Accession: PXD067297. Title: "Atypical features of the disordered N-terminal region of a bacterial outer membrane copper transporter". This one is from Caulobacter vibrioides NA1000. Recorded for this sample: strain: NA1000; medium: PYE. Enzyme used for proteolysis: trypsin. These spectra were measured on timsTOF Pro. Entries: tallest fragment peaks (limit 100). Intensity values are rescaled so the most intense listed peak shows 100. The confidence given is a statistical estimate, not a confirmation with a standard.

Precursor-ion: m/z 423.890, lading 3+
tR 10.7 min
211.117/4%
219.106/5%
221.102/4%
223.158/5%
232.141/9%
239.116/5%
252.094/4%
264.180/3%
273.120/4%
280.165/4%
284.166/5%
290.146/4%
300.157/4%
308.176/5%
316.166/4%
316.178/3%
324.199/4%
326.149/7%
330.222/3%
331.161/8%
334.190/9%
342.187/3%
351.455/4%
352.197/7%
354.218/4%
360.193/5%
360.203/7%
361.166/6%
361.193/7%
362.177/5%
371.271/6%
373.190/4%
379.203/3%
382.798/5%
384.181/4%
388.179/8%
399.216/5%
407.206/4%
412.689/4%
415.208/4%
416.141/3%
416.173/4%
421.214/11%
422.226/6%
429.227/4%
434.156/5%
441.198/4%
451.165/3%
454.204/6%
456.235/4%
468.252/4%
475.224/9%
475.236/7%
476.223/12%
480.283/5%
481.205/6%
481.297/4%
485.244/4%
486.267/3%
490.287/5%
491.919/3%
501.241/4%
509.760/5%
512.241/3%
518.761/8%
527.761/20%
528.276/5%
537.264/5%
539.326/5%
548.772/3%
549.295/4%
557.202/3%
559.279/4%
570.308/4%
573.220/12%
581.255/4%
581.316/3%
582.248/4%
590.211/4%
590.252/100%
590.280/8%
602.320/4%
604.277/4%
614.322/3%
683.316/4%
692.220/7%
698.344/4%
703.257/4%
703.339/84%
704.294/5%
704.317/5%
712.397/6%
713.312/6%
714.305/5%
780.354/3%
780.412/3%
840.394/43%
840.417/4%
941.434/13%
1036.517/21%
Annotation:
ion	m/z
y2	232.141
y3	360.203
y4	475.224
y5	590.252
y6	703.339
y7	840.394
y8	941.434
y9++	527.761
b5++	284.166
y3-H2O	342.187
y5-NH3	573.220
y9-H2O	1036.517
y9-H2O++	518.761
internal LTH	352.197
internal DDQG	416.141
internal HIDD	481.205
Sequences that fit: {"SKLTHIDDQGR": "99%"}
Modifications: none
Calculated monoisotopic mass: 1268.6473 Da
Matched intensity: 47%
Bonds covered: 8 of 10
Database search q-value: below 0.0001
Measured neutral mass: 1268.648 Da
Residues the ladder does not order: S1-K2, G10-R11